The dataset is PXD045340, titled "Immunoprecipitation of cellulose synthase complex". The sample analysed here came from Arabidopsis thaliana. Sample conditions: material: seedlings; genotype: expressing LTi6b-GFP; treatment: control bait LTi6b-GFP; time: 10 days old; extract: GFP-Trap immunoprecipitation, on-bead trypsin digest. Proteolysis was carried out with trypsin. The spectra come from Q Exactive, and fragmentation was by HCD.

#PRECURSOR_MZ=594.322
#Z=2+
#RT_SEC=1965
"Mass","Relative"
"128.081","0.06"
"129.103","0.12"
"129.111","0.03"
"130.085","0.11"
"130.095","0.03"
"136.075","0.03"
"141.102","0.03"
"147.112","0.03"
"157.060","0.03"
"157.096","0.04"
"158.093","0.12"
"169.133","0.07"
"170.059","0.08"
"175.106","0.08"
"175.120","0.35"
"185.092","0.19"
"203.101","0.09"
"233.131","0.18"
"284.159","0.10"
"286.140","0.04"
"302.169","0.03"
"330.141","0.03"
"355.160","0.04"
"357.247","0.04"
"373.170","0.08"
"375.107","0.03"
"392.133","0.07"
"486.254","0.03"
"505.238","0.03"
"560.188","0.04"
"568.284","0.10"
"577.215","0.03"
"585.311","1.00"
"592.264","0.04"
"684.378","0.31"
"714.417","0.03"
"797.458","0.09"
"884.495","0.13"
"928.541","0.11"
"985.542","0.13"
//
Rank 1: TTTSLVPANQR (99%)
Formula: C49H86N16O18 | Cleavages seen: 6 of 10 | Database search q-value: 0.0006 | Protein match: Large ribosomal subunit protein uL13c (RPL13, Q9SYL9) | Residues: 63-73 | Termini: one end was not made by the enzyme | Residues the ladder does not order: P7-Q10
Fragment ions: 158.093 y1-NH3, 175.106 a2, 175.120 y1, 185.092 b2-H2O, 203.101 b2, 284.159 internal-TSL-H2O, 286.140 b3-H2O, 302.169 internal-TSL, 373.170 b4-H2O, 486.254 b5-H2O, 568.284 y5-NH3, 585.311 y5, 684.378 y6, 797.458 y7, 884.495 y8, 985.542 y9